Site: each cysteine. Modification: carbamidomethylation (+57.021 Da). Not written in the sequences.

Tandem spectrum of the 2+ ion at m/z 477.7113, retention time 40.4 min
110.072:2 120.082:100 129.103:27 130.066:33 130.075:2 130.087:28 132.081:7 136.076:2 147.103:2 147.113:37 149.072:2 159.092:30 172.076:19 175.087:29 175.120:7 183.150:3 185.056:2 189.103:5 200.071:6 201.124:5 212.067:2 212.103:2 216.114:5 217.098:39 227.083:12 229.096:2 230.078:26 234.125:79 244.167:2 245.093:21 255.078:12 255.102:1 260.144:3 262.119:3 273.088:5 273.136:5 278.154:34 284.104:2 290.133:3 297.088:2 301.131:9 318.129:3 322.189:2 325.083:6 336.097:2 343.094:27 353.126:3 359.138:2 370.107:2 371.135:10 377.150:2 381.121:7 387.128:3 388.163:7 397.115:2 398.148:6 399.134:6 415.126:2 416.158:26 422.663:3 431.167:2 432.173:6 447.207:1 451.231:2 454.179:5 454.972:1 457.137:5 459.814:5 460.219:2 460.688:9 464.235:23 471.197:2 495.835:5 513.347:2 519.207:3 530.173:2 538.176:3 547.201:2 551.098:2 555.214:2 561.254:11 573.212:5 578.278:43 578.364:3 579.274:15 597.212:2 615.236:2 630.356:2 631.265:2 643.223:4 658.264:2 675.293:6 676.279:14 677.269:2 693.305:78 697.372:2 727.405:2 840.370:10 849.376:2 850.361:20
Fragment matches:
y_1 +K	147.113
y_2 +M	278.154
y_3 +W	464.235
y_4 +N	578.278
y_5 +N[Deamidated]	693.305
y_6 +F	840.370
b_2 +NF	262.119
b_3 +N[Deamidated]	377.150
b_5 +NW	677.269
y_1-H2O	129.103
y_1-NH3	130.087
y_2-H2O	260.144
y_3-NH3	447.207
y_4-NH3	561.254
y_5-NH3	676.279
b_2-NH3	245.093
b_3-H2O	359.138
a_2	234.125
internal N[Deamidated]N	230.078
internal NW-CO	273.136
internal WM-CO	290.133
internal NW	301.131
internal WM	318.129
internal N[Deamidated]NW	416.158
internal NWM	432.173
internal N[Deamidated]NWM	547.201
imm(F)	120.082
imm(W)	159.092
Sequence: NFN[Deamidated]NWMK
Reliability: 0.99
Runners-up: none in contention
Molecular formula: C43H59N11O12S | Protein match: mRNA cap guanine-N(7) methyltransferase (RNMT, O43148) | Protein positions: 174-180

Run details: organism=Homo sapiens. Proteolytic enzyme: trypsin. Fragmentation was done with HCD.